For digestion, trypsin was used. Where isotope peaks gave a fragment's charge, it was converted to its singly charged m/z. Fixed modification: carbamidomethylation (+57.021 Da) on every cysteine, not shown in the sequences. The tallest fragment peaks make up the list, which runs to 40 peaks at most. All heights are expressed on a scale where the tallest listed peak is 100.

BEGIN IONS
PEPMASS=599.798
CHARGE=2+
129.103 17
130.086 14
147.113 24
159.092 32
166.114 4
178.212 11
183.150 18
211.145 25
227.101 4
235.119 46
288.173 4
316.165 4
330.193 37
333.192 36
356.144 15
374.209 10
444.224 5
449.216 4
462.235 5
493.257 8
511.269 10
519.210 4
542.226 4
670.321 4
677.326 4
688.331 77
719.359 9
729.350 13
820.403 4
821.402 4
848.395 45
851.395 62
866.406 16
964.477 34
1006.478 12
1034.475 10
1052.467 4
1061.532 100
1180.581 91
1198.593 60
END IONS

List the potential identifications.
HPLYPEEWK 0.99

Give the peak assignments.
[(147.113, "y1 +K"), (333.192, "y2 +W"), (462.235, "y3 +E"), (688.331, "y5 +PE"), (851.395, "y6 +Y"), (964.477, "y7 +L"), (1061.532, "y8 +P"), (235.119, "b2 +HP"), (511.269, "b4 +LY"), (866.406, "b7 +PEE"), (129.103, "y1-H2O"), (130.086, "y1-NH3"), (316.165, "y2-NH3"), (444.224, "y3-H2O"), (670.321, "y5-H2O"), (330.193, "b3-H2O"), (493.257, "b4-H2O"), (719.359, "b6-H2O"), (848.395, "b7-H2O"), (1034.475, "b8-H2O"), (1198.593, "prec"), (183.150, "int(PL-CO)"), (211.145, "int(PL)"), (227.101, "int(PE)"), (356.144, "int(PEE)"), (374.209, "int(PLY)"), (519.210, "int(YPEE)"), (542.226, "int(PEEW)"), (729.350, "int(PLYPEE)"), (159.092, "W immonium")]